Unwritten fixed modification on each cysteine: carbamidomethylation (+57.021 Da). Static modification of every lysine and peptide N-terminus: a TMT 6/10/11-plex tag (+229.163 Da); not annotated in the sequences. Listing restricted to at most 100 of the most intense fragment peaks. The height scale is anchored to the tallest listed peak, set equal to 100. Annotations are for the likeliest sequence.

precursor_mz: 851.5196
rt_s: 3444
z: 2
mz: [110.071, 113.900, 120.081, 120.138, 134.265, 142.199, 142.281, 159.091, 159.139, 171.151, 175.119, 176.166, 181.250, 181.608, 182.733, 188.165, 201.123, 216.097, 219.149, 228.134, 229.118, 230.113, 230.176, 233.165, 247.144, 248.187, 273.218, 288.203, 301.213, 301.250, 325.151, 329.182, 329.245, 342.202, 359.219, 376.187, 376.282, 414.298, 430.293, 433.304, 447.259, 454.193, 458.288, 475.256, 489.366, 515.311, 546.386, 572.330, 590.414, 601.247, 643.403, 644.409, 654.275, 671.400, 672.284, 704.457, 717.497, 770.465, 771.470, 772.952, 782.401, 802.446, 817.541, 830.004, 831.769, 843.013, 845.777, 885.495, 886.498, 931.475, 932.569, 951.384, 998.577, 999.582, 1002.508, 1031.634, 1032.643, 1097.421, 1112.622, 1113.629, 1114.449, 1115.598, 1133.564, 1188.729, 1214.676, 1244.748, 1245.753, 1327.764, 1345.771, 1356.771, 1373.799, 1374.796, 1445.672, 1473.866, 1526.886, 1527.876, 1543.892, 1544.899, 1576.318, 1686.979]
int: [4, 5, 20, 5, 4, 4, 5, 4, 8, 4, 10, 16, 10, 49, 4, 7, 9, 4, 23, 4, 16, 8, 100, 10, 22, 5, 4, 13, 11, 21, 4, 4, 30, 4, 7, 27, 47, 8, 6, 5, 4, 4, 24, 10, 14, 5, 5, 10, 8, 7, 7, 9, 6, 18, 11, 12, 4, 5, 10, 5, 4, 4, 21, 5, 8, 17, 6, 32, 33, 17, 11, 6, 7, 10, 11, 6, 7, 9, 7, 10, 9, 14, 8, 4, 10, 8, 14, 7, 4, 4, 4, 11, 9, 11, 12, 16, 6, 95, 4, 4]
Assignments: 376.282 -> y1 | 489.366 -> y2 | 590.414 -> y3 | 704.457 -> y4 | 817.541 -> y5 | 932.569 -> y6 | 1031.634 -> y7 | 1244.748 -> y10 | 1373.799 -> y11 | 329.245 -> b1 | 458.288 -> b2 | 515.311 -> b3 | 572.330 -> b4 | 671.400 -> b5 | 770.465 -> b6 | 885.495 -> b7 | 998.577 -> b8 | 1112.622 -> b9 | 1356.771 -> y11-NH3 | 301.250 -> a1 | 430.293 -> a2 | 643.403 -> a5 | 843.013 -> precursor-NH3(2+) | 329.182 -> int LNT | 886.498 -> b7 13C | 1032.643 -> y7 13C | 1113.629 -> b9 13C
Proposed sequence: VEGGVVDLNTLK
P(correct): 0.99
Modifications: only the fixed ones
Theoretical neutral mass: 1701.0078 Da
Precursor mass error: +9.9 ppm
Matched intensity: 31%
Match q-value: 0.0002
Protein: Large ribosomal subunit protein uL15 (rplO, P66072)
Residues: 85-96
Taxon: Escherichia coli
Residues the ladder does not order: none

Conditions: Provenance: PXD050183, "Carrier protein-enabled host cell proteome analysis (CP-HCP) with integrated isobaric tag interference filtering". Species sampled: Escherichia coli. Recorded for this sample: strain: DH5-alpha; material: cell lysate digest; medium: LB broth. For digestion, trypsin was used. The spectra come from Orbitrap Fusion, and fragmentation was by HCD.